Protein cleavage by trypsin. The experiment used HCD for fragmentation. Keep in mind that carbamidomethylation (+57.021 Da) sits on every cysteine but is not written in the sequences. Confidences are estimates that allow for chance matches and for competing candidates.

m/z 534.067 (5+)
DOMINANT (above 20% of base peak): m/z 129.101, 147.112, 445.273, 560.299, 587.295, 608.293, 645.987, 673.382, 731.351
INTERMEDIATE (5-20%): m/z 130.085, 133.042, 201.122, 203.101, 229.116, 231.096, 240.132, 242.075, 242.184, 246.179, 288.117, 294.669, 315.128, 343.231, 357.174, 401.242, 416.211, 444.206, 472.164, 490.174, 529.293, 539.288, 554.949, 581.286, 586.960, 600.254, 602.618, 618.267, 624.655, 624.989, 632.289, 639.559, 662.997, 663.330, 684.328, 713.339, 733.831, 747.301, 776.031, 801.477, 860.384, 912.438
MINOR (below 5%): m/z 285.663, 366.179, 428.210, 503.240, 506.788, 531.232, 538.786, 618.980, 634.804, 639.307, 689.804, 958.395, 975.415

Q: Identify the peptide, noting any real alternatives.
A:
* LKTEGSDLCDRVSEM(ox)QKLDAQVK | 0.99

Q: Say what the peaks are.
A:
| m/z | ion |
|---|---|
| 147.112 | y1 |
| 246.179 | y2 |
| 445.273 | y4 |
| 560.299 | y5 |
| 673.382 | y6 |
| 801.477 | y7 |
| 401.242 | y7²⁺ |
| 538.786 | y9²⁺ |
| 554.949 | y14³⁺ |
| 608.293 | y15³⁺ |
| 645.987 | y16³⁺ |
| 684.328 | y17³⁺ |
| 713.339 | y18³⁺ |
| 242.184 | b2 |
| 343.231 | b3 |
| 529.293 | b5 |
| 731.351 | b7 |
| 366.179 | b7²⁺ |
| 129.101 | y1-H2O |
| 130.085 | y1-NH3 |
| 506.788 | y9-CH4SO²⁺ |
| 357.174 | b7-H2O²⁺ |
| 860.384 | b15-H2O²⁺ |
| 201.122 | int(DL-CO) |
| 203.101 | int(TE-CO) |
| 229.116 | int(DL) |
| 231.096 | int(TE) |
| 288.117 | int(TEG) |
| 315.128 | int(DAQ) |
| 416.211 | int(KTEG) |
| 428.210 | int(LDAQ) |
| 531.232 | int(CDRV) |
| 133.042 | Imm-C(cam) |
| 539.288 | y9²⁺ M+1 |

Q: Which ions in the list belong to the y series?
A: y1, y2, y4, y5, y6, y7, y9, y14, y15, y16, y17 and y18.

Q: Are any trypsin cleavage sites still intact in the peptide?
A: Uncut after K2, R11 and K17; total 3.